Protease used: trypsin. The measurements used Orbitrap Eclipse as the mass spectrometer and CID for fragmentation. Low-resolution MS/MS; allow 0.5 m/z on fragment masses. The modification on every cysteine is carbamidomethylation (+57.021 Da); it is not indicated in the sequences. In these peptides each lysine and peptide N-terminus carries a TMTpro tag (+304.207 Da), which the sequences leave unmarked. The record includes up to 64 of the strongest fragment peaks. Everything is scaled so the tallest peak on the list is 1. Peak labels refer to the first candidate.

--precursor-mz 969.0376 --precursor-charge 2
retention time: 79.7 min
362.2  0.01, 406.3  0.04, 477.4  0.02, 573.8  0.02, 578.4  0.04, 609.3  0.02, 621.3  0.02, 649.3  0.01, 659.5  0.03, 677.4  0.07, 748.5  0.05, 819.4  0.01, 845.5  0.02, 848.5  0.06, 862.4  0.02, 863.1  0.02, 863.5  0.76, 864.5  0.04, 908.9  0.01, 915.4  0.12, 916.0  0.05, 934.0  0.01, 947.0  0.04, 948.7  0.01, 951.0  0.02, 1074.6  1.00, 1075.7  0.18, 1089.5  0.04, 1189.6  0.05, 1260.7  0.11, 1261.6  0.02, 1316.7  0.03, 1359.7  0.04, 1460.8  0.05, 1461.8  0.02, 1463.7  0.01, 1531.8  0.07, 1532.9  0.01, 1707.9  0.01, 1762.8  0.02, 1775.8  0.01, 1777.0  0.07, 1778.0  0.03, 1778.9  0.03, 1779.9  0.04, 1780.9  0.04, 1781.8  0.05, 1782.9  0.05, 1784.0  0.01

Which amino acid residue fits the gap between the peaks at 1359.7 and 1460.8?
Peak-to-peak difference 101.1; matches threonine (T), residue mass 101.0.

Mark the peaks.
ion	m/z
b1	406.3
b2	477.4
b3	578.4
y5	621.3
b4-H2O	659.5
b4	677.4
b5	748.5
b6-H2O	845.5
y8	848.5
b6	863.5
b6 isotope	864.5
y10	1074.6
y10 isotope	1075.7
b8	1089.5
y12	1260.7
y12 isotope	1261.6
b11	1316.7
y13	1359.7
y14	1460.8
y14 isotope	1461.8
b12	1463.7
y15	1531.8
y15 isotope	1532.9

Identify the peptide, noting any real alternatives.
#1 TATVADPEGAVFTVVR (99%)

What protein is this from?
SgaA-like protein (KY5_5982c, A0A291QGR2), residues 263 to 278.

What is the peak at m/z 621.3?
At m/z 621.3: y5, corresponding to the last 5 residues (FTVVR), charge 1+.